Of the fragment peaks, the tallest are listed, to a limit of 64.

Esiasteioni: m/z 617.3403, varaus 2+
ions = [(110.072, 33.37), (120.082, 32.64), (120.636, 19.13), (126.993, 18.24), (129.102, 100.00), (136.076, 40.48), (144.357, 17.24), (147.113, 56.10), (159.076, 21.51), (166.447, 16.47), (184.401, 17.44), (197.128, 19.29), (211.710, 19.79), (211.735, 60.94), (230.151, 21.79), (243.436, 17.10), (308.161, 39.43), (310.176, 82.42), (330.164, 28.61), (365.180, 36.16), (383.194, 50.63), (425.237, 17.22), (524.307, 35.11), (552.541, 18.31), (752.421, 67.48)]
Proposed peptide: (-17.03)-QLTGVDLTLYK 0.99
Modified residues: cyclisation to pyroglutamate on the N-terminus | Precursor error: +0.6 ppm | Backbone bonds with an ion: 5 of 10 | Protein match: Chemotaxis protein methyltransferase (cheR, P31105) | Observed mass: 1232.666 Da | Order not fixed by the main ion series: Q1-G4, D6-L7, T8-L9
Peak identities: y1 (147.113), y2 (310.176), y4 (524.307), y6 (752.421), b4 (383.194), y1-H2O (129.102), b3-H2O (308.161), b4-H2O (365.180), a2 (197.128), internal-TG (159.076), internal-DLT (330.164), Y immonium (136.076)

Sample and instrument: Sample origin: Bacillus subtilis subsp. subtilis str. 168. Sample details: strain: 168. Protease for the digest: trypsin. The mass spectrometer used for acquisition was Q Exactive.